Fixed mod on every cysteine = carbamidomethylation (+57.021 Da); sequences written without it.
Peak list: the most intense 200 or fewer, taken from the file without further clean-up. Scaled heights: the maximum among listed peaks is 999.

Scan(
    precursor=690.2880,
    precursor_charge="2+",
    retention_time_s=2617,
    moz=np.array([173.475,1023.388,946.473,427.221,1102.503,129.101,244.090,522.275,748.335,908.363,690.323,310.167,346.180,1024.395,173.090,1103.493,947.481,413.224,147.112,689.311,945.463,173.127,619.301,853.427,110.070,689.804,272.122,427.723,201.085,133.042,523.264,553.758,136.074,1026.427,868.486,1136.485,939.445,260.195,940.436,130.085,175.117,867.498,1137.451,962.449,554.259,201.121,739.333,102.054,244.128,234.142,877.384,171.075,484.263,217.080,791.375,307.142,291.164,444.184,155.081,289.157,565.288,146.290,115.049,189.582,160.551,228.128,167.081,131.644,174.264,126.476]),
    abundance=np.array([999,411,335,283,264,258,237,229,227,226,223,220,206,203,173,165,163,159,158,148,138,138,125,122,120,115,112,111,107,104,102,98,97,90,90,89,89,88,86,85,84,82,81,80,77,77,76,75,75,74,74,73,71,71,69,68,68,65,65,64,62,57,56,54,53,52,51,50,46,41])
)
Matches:
1) GGELDCECLGGGR [very high]
Formula: C52H86N18O22S2
Monoisotopic mass: 1378.5605 Da
Precursor error: +0.7 ppm
Measured neutral mass: 1378.561 Da
Order not fixed by the main ion series: E7-L9
What each peak is: imm. E 102.054 | b2 115.049 | imm. C(cam) 133.042 | y1 175.117 | b3 244.090 | y3 289.157 | y4 346.180 | y7 748.335 | y8 908.363 | y9 1023.388 | y9 13C 1024.395

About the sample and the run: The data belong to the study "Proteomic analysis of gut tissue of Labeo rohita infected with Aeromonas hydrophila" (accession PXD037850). Source organism: Labeo rohita. Experimental condition: material: intestine tissue; treatment: vehicle (PBS injection); time: 48 hours post infection. Proteins were proteolysed with trypsin. Instrument: Orbitrap Fusion (fragmentation by HCD).